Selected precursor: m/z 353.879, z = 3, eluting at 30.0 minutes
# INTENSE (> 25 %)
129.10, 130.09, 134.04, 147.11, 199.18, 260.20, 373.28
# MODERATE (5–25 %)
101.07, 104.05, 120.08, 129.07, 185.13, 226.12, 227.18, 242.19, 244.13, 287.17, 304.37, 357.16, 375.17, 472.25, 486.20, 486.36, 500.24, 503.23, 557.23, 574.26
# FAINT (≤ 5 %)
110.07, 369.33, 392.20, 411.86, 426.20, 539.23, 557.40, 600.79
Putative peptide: DKMQALILK, probability 99%
Modifications: none; Chemical formula: C47H86N12O13S; Calculated monoisotopic mass: 1058.6158 Da; Bonds covered: 7 of 8; Stretches of unproven order: D1-K2
Peak annotations:
147.11,y1
260.20,y2
373.28,y3
486.36,y4
557.40,y5
244.13,b2
375.17,b3
503.23,b4
574.26,b5
129.10,y1-H2O
130.09,y1-NH3
242.19,y2-H2O
226.12,b2-H2O
357.16,b3-H2O
486.20,b4-NH3
557.23,b5-NH3
185.13,internal AL
199.18,internal LI-CO
227.18,internal LI
101.07,imm. Q
104.05,imm. M

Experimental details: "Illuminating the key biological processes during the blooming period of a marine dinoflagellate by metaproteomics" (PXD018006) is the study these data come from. Species sampled: Prorocentrum donghaiense. Recorded for this sample: material: cells (field phytoplankton); setting: coastal sea, dinoflagellate bloom area; extract: tryptic peptides, high-pH reversed-phase fraction. Proteins were subjected to digestion with trypsin. Instrument: Q Exactive HF (fragmentation by HCD).